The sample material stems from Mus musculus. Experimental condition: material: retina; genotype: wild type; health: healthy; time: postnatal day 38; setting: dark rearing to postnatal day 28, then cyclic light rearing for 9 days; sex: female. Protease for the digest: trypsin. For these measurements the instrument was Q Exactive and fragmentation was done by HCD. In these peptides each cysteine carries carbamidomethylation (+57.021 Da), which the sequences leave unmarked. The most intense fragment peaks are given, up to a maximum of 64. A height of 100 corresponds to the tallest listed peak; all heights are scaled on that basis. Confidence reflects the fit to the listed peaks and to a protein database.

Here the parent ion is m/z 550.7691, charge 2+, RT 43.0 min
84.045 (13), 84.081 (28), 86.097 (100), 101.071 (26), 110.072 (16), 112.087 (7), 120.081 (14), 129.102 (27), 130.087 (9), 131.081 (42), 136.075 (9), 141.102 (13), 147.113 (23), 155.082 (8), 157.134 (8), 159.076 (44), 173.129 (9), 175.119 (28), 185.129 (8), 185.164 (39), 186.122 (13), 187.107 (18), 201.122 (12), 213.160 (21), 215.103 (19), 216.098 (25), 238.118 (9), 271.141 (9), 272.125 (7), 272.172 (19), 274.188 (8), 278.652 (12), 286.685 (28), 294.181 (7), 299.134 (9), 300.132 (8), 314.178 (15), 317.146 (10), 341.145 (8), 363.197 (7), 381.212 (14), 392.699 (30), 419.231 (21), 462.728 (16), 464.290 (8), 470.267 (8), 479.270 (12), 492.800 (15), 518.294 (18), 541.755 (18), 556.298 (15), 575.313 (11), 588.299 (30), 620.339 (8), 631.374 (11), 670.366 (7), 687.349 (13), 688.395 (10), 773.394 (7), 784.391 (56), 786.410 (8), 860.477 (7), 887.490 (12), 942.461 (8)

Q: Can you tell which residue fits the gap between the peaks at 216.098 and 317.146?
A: The gap amounts to 101.048; the matching residue is threonine (T) at residue mass 101.048.

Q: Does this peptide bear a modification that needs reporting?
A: No, none.

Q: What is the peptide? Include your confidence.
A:
- SAGTPMHFPR [firm]

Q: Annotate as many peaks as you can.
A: 175.119 -> y1, 272.172 -> y2, 556.298 -> y4, 784.391 -> y6, 392.699 -> y6^2, 942.461 -> y8, 159.076 -> b2, 216.098 -> b3, 317.146 -> b4, 462.728 -> y8-H2O^2, 299.134 -> b4-H2O, 131.081 -> a2, 110.072 -> imm. H, 112.087 -> imm. R-NH3, 120.081 -> imm. F

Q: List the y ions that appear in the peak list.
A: y1, y2, y4, y6 and y8.

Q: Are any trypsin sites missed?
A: The peptide contains none.

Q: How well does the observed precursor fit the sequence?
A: The calculated m/z is 550.7689, so the error is +0.3 ppm.